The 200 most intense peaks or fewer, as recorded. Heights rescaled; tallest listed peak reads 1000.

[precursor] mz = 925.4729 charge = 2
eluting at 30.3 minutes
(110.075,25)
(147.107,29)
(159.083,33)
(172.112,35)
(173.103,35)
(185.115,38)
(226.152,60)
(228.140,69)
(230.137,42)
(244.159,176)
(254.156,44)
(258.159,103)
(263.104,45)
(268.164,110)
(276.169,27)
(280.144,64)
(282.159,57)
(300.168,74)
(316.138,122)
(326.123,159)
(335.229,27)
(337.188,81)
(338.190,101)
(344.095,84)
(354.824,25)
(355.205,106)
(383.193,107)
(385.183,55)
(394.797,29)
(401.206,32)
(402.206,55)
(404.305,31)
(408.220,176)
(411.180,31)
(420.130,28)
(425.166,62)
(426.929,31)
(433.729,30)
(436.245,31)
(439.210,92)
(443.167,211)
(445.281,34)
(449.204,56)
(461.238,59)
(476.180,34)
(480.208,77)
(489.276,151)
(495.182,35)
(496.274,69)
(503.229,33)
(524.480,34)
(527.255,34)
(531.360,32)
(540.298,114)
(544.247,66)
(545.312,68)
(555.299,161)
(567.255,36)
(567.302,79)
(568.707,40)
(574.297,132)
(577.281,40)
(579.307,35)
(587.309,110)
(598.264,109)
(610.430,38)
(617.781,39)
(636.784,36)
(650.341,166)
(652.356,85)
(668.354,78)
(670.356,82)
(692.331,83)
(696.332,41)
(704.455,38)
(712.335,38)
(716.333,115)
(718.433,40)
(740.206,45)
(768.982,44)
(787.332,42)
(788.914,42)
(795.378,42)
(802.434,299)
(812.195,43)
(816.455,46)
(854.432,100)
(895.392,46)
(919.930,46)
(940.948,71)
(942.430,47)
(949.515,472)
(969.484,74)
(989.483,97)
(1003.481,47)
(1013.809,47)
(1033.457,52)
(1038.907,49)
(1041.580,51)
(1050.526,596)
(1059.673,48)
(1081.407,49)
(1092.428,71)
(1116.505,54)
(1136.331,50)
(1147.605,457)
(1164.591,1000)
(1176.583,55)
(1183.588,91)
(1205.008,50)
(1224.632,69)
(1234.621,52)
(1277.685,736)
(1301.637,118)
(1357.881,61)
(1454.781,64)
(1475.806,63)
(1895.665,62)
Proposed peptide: none found
Neutral mass: 1848.931 Da

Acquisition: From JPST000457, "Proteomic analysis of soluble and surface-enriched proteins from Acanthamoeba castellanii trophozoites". Sample conditions: organism: Acanthamoeba castellanii; material: trophozoite cells; method: SDS-PAGE gel bands, nanoESI LC-MS/MS. Cleavage enzyme: trypsin.